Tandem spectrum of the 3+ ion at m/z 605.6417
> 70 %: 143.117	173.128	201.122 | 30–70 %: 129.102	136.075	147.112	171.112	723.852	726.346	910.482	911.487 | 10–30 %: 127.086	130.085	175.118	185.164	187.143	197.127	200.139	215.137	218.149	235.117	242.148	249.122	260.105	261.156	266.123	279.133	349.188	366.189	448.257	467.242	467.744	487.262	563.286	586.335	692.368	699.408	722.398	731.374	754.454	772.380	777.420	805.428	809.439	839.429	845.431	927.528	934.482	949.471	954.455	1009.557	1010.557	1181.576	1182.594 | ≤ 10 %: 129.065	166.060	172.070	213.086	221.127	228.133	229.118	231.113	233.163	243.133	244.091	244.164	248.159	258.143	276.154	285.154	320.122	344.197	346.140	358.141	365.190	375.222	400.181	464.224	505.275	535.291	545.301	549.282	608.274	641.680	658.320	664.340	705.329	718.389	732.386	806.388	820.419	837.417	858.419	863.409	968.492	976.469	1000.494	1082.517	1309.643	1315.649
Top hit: AVTPHQVQDLYDVMAK, probability 99%
Modified residues: none
Molecular formula: C80H127N21O25S
Theoretical neutral mass: 1813.9033 Da
Error: +0.0 ppm
Share of listed intensity explained: 39%
Bond coverage: 14 of 15
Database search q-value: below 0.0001
Stretches of unproven order: A1-V2
Peaks accounted for: 147.112: y(1) +K, 218.149: y(2) +A, 349.188: y(3) +M, 448.257: y(4) +V, 563.286: y(5) +D, 726.346: y(6) +Y, 839.429: y(7) +L, 954.455: y(8) +D, 1082.517: y(9) +Q, 1181.576: y(10) +V, 1309.643: y(11) +Q, 723.852: y(12)^2+ +H, 772.380: y(13)^2+ +P, 171.112: b(2) +AV, 129.102: y(1)-H2O, 130.085: y(1)-NH3, 200.139: y(2)-H2O, 201.122: y(2)-NH3, 143.117: a(2), 244.164: a(3), 346.140: internal-DVM, 365.190: internal-HQV, 464.224: internal-TPHQ, 705.329: internal-PHQVQD, 136.075: immonium Y

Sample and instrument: Sampled organism(s): Canis lupus lupus. Experimental condition: material: periodontal ligament stem cells. Proteolysis was carried out with trypsin. Note that the instrument was Q Exactive.